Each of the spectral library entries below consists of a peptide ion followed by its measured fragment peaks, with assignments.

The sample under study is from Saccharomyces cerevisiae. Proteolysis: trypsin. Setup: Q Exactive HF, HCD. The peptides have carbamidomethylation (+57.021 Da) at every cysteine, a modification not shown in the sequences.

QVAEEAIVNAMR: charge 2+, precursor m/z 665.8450
mz=110.072 int=26
mz=120.081 int=32
mz=129.103 int=37
mz=130.087 int=15
mz=136.076 int=27
mz=143.118 int=12
mz=144.081 int=18
mz=147.113 int=24
mz=155.081 int=20
mz=159.092 int=17
mz=167.094 int=13
mz=169.134 int=12
mz=171.113 int=11
mz=172.108 int=15
mz=175.119 int=22 y1
mz=182.129 int=24
mz=183.113 int=34
mz=183.149 int=11
mz=197.129 int=11
mz=199.108 int=13
mz=200.140 int=64 a2
mz=201.088 int=22
mz=201.123 int=16
mz=210.124 int=18 b2-H2O
mz=211.144 int=13
mz=226.118 int=60
mz=227.100 int=13
mz=228.134 int=30 b2
mz=270.118 int=14
mz=272.125 int=12
mz=273.135 int=13
mz=282.145 int=11 b3-NH3
mz=325.187 int=34
mz=337.151 int=15
mz=439.230 int=12
mz=456.258 int=82
mz=486.269 int=14
mz=491.240 int=16 y4
mz=534.363 int=11
mz=549.262 int=13
mz=553.338 int=19
mz=566.268 int=24
mz=569.341 int=13
mz=571.290 int=13
mz=579.323 int=12
mz=590.309 int=42 y5
mz=656.836 int=44 p-H2O^2
mz=670.392 int=33
mz=678.304 int=15
mz=703.393 int=32 y6
mz=747.407 int=12
mz=769.348 int=13
mz=774.432 int=46 y7
mz=833.452 int=76
mz=848.410 int=30
mz=903.473 int=46 y8
mz=932.522 int=54
mz=1031.482 int=12
mz=1032.516 int=37 y9
mz=1033.505 int=17
mz=1034.473 int=21
mz=1060.582 int=11
mz=1103.552 int=100 y10
mz=1131.524 int=47
Estimated probability: 0.99

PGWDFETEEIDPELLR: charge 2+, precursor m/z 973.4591
mz=120.081 int=4 immonium F
mz=127.087 int=2 a2
mz=130.065 int=2
mz=132.081 int=1
mz=155.082 int=11 b2
mz=159.092 int=34 immonium W
mz=167.081 int=2
mz=169.097 int=2
mz=172.108 int=2
mz=175.119 int=11 y1
mz=202.083 int=2
mz=227.102 int=2 int. PE
mz=235.107 int=2 int. DF-CO
mz=242.150 int=2
mz=244.109 int=4 int. GW
mz=263.103 int=2 int. DF
mz=277.118 int=2 int. FE
mz=282.181 int=4
mz=285.087 int=2
mz=288.203 int=3 y2
mz=313.166 int=5 a3
mz=329.182 int=2
mz=340.186 int=3 int. PEL
mz=341.161 int=14 b3
mz=354.179 int=2
mz=359.134 int=6 int. GWD
mz=382.187 int=2
mz=392.144 int=2 int. DFE
mz=395.265 int=2
mz=401.287 int=7 y3
mz=410.182 int=6
mz=417.175 int=1
mz=432.245 int=3
mz=438.177 int=3 b4-H2O
mz=456.188 int=36 b4
mz=467.263 int=2
mz=533.200 int=2
mz=557.249 int=2
mz=558.241 int=2
mz=567.222 int=2
mz=575.261 int=7 a5
mz=580.347 int=2
mz=585.245 int=2 b5-H2O
mz=603.257 int=6 b5
mz=604.252 int=2
mz=610.358 int=3 y5-NH3
mz=627.383 int=100 y5
mz=704.304 int=3 a6
mz=732.298 int=5 b6
mz=742.410 int=8 y6
mz=815.329 int=2 b7-H2O
mz=833.349 int=2 b7
mz=855.498 int=6 y7
mz=962.393 int=2 b8
mz=984.537 int=8 y8
mz=1091.434 int=3 b9
mz=1113.578 int=8 y9
mz=1204.526 int=1 b10
mz=1214.627 int=17 y10
mz=1319.541 int=3 b11
mz=1325.654 int=2 y11-H2O
mz=1343.674 int=8 y11
mz=1490.740 int=7 y12
mz=1605.764 int=4 y13
Estimated probability: 0.99